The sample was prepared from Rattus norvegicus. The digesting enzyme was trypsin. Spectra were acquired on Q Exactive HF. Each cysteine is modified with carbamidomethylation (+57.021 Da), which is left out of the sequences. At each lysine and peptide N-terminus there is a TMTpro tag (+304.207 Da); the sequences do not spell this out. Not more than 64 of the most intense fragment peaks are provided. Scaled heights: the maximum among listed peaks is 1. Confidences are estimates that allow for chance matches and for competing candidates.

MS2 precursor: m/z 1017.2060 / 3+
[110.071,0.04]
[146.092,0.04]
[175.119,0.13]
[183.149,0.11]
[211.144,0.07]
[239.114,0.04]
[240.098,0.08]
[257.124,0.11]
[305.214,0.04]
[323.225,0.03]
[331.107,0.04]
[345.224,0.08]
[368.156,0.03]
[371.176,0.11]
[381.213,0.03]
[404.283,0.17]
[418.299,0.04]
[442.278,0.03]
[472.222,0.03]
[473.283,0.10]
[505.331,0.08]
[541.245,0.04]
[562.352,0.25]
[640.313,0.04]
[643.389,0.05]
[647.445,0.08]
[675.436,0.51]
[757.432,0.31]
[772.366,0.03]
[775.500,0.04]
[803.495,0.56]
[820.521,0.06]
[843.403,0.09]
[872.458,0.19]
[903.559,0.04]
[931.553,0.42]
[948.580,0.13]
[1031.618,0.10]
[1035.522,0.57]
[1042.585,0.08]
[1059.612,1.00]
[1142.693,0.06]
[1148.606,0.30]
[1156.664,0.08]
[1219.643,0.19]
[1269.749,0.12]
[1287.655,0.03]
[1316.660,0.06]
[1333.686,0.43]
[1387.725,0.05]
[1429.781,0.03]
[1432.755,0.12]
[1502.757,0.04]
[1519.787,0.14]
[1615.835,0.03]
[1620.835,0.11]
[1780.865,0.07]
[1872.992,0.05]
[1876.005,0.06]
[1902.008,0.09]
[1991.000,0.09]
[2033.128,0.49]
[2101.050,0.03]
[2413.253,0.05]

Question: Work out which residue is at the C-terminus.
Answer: Arginine (R)

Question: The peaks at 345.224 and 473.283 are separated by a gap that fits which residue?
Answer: The difference is 128.059, which corresponds to glutamine (Q), residue mass 128.059.

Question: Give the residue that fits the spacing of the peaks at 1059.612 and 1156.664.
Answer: The difference is 97.052, which corresponds to proline (P), residue mass 97.053.

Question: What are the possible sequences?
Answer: VTGLQQQPLCTSVNAIYDNAVQGLR
Match confidence: 0.99

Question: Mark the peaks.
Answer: y1 (175.119), int(PL-CO) (183.149), int(PL) (211.144), int(QQ) (257.124), cleaved tag (305.214), y3 (345.224), int(PLC) (371.176), b1 (404.283), int(PLCT) (472.222), y4 (473.283), b2 (505.331), b3 (562.352), y6 (643.389), a4 (647.445), b4 (675.436), y7 (757.432), a5 (775.500), b5 (803.495), y8 (872.458), a6 (903.559), b6 (931.553), a7 (1031.618), y9 (1035.522), b7-NH3 (1042.585), b7 (1059.612), y10 (1148.606), b8 (1156.664), y11 (1219.643), b9 (1269.749), y12-NH3 (1316.660), y12 (1333.686), b10 (1429.781), y13 (1432.755), y14-NH3 (1502.757), y14 (1519.787), y15 (1620.835), y16 (1780.865), b15 (1902.008), y18 (1991.000), y19-H2O (2101.050)

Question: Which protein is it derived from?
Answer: Leucine-rich repeat-containing protein 59 (Lrrc59, Q5RJR8), residues 268 to 292.